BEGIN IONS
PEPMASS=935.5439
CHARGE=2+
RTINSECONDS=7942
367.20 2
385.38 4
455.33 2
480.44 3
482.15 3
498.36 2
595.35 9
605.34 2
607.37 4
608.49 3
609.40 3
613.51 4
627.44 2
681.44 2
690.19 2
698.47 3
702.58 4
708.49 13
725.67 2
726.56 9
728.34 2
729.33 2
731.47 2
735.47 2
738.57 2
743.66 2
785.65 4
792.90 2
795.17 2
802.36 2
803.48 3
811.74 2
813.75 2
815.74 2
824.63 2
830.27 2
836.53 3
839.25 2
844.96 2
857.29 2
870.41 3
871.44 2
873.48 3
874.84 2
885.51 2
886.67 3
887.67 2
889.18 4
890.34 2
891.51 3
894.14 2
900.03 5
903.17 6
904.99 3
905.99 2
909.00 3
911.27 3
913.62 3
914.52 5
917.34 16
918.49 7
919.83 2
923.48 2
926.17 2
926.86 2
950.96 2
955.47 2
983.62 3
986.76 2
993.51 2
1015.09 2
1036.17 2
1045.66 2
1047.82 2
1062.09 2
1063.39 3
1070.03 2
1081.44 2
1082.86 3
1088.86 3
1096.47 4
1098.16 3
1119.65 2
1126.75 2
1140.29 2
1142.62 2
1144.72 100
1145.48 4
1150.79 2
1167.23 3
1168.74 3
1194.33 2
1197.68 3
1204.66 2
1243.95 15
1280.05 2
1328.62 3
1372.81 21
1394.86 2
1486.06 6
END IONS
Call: LIGTIEVPMTLAIVGGGTK, high, 90%
Mods: none
Monoisotopic mass: 1869.0645 Da
Precursor error: +4.7 ppm
Bond coverage: 5 of 18
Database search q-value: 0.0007
Protein: 3-hydroxy-3-methylglutaryl coenzyme A reductase (mvaA, A0A0H3KAM7)
Position in protein: 312-330
Taxon: Staphylococcus aureus
Marked peaks:
* 385.38 = b4
* 480.44 = b5-18
* 498.36 = b5
* 609.40 = b6-18
* 627.44 = b6
* 698.47 = a7
* 702.58 = y8
* 708.49 = b7-18
* 726.56 = b7
* 1126.75 = y12-18
* 1144.72 = y12
* 1168.74 = b11
* 1243.95 = y13
* 1372.81 = y14

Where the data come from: Species: Staphylococcus aureus subsp. aureus str. Newman. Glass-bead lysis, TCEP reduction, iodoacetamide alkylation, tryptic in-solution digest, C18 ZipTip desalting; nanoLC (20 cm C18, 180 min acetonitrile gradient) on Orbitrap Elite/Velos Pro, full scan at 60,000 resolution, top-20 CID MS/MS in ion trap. Recorded for this sample: strain: Newman; material: cells; medium: chemically defined medium without methionine; treatment: methionine addition after methionine deprivation; dose: 10 mM methionine; time: 60 min after methionine addition; method: Orbitrap Elite, label-free. The peptides come from proteins digested with trypsin. The spectra were recorded with CID fragmentation. Fragment masses are of low resolution, good to about 0.5 m/z.